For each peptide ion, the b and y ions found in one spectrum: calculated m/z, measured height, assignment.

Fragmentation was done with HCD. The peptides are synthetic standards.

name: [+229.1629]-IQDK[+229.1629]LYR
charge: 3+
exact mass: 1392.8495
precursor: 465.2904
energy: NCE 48
#|Mass|abundance|Ion
1|175.119|100|y1
2|338.182|17|y2
3|343.254|41|b1
4|404.766|15|y4++
5|451.266|10|y3
6|462.279|4|y5++
7|471.313|21|b2
8|472.302|34|b4++
9|526.309|3|y6++
10|528.845|3|b5++
11|586.340|61|b3
12|808.524|1|y4
13|1051.610|2|y6

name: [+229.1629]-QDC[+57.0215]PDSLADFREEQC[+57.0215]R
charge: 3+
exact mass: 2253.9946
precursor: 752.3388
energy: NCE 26
#|Mass|abundance|Ion
1|120.081|7|immonium F
2|175.119|14|y1
3|335.150|2|y2
4|358.229|10|b1
5|439.201|2|y6++
6|463.208|10|y3
7|473.256|25|b2
8|512.735|100|y7++
9|570.249|2|y8++
10|592.251|8|y4
11|633.286|25|b3
12|662.309|3|y10++
13|705.825|35|y11++
14|721.293|11|y5
15|763.339|2|y12++
16|767.862|3|b11++
17|811.865|5|y13++
18|845.366|25|b5
19|891.880|17|y14++
20|896.904|2|b13++
21|932.398|11|b6
22|960.933|2|b14++
23|1024.463|4|y7
24|1045.482|5|b7
25|1116.519|4|b8
26|1231.546|22|b9

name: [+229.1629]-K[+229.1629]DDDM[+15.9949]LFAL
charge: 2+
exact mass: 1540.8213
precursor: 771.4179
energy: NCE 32
#|Mass|abundance|Ion
1|132.102|4|y1
2|203.139|8|y2
3|350.207|3|y3
4|466.758|100|b4++
5|540.276|59|b5++
6|587.428|3|b1
7|596.818|74|b6++
8|670.352|75|b7++
9|702.455|3|b2
10|705.871|40|b8++
11|817.482|3|b3
12|932.509|8|b4
13|1079.544|3|b5
14|1192.628|3|b6

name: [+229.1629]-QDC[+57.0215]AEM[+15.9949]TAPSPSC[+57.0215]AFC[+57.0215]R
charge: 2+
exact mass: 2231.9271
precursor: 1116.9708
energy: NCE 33
#|Mass|abundance|Ion
1|175.119|19|y1
2|335.150|8|y2
3|358.229|38|b1
4|473.256|96|b2
5|482.218|8|y3
6|553.255|12|y4
7|633.286|19|b3
8|704.323|23|b4
9|713.286|4|y5
10|833.366|54|b5
11|897.371|35|y7
12|980.401|12|b6
13|984.403|8|y8
14|1081.455|100|y9
15|1152.492|69|y10
16|1253.540|19|y11
17|1336.571|27|b10

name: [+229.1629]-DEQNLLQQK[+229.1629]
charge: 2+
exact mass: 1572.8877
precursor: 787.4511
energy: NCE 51
#|Mass|abundance|Ion
1|345.197|100|b1
2|376.276|18|y1
3|474.240|60|b2
4|504.334|8|y2
5|602.298|58|b3
6|615.356|4|y8++
7|632.393|4|y3
8|716.341|72|b4
9|745.477|2|y4
10|829.425|9|b5
11|942.509|2|b6

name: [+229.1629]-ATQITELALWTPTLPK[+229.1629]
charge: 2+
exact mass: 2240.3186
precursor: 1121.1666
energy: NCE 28
#|Mass|abundance|Ion
1|301.207|5|b1
2|376.276|3|y1
3|402.255|3|b2
4|473.328|100|y2
5|530.314|8|b3
6|586.413|9|y3
7|643.398|15|b4
8|687.460|2|y4
9|744.445|8|b5
10|784.513|72|y5
11|873.488|17|b6
12|885.561|44|y6
13|986.572|27|b7
14|1057.609|35|b8
15|1071.640|30|y7
16|1170.693|53|b9
17|1184.724|16|y8
18|1255.761|12|y9
19|1356.772|25|b10
20|1368.845|6|y10
21|1457.820|29|b11
22|1497.888|2|y11
23|1598.936|5|y12
24|1655.921|2|b13
25|1769.005|4|b14

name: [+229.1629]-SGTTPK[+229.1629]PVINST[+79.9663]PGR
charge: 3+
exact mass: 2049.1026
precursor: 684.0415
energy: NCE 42
#|Mass|abundance|Ion
1|175.119|45|y1
2|232.140|3|y2
3|317.202|10|b1
4|329.193|100|y3
5|374.224|7|b2
6|475.271|16|b3
7|515.818|46|b6++
8|564.345|3|b7++
9|576.319|22|b4
10|613.879|27|b8++
11|670.421|10|b9++
12|727.443|12|b10++
13|770.959|3|b11++
14|1030.630|2|b6

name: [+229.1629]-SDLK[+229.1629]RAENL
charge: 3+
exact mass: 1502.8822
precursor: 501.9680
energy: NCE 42
#|Mass|abundance|Ion
1|132.102|9|y1
2|246.145|5|y2
3|317.202|11|b1
4|432.229|100|b2
5|451.789|44|b4++
6|480.295|19|y6++
7|536.837|17|y7++
8|545.313|9|b3
9|594.351|5|y8++
10|602.326|6|y5
11|629.880|2|b7++

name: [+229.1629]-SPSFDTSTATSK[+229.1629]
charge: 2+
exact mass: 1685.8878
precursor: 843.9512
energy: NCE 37
#|Mass|abundance|Ion
1|317.202|100|b1
2|376.276|38|y1
3|414.255|2|b2
4|463.308|40|y2
5|501.287|15|b3
6|564.355|41|y3
7|635.393|32|y4
8|648.355|10|b4
9|685.854|5|y11++
10|736.440|25|y5
11|763.382|62|b5
12|823.472|29|y6
13|864.430|11|b6
14|924.520|50|y7
15|951.462|10|b7
16|1039.547|18|y8
17|1052.510|11|b8
18|1123.547|10|b9
19|1186.615|10|y9
20|1224.595|6|b10
21|1273.647|9|y10
22|1311.627|3|b11
23|1370.700|38|y11

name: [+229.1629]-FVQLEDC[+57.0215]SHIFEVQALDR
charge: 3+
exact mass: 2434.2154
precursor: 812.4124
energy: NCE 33
#|Mass|abundance|Ion
1|175.119|31|y1
2|290.146|4|y2
3|377.239|10|b1
4|403.230|5|y3
5|474.267|11|y4
6|476.307|10|b2
7|602.326|16|y5
8|604.366|23|b3
9|614.328|16|y10++
10|657.844|4|y11++
11|673.324|83|b9++
12|701.394|23|y6
13|717.450|16|b4
14|729.866|35|b10++
15|737.859|13|y12++
16|795.372|7|y13++
17|803.400|16|b11++
18|830.437|27|y7
19|846.492|15|b5
20|859.894|3|y14++
21|867.922|21|b12++
22|916.436|2|y15++
23|917.456|8|b13++
24|961.519|23|b6
25|977.505|100|y8
26|981.485|5|b14++
27|1017.004|3|b15++
28|1029.999|2|y17++
29|1090.589|37|y9
30|1121.550|10|b7
31|1131.059|4|b17++
32|1208.582|24|b8
33|1227.648|6|y10
34|1314.680|3|y11
35|1345.641|1|b9

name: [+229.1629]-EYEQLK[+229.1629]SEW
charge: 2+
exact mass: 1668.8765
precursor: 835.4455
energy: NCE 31
#|Mass|abundance|Ion
1|359.213|48|b1
2|522.276|25|b2
3|625.363|47|b6++
4|651.319|36|b3
5|668.879|25|b7++
6|733.401|100|b8++
7|778.430|33|y4
8|779.377|55|b4
9|891.514|26|y5
10|892.461|40|b5
11|1019.572|24|y6
12|1148.615|24|y7
13|1311.678|40|y8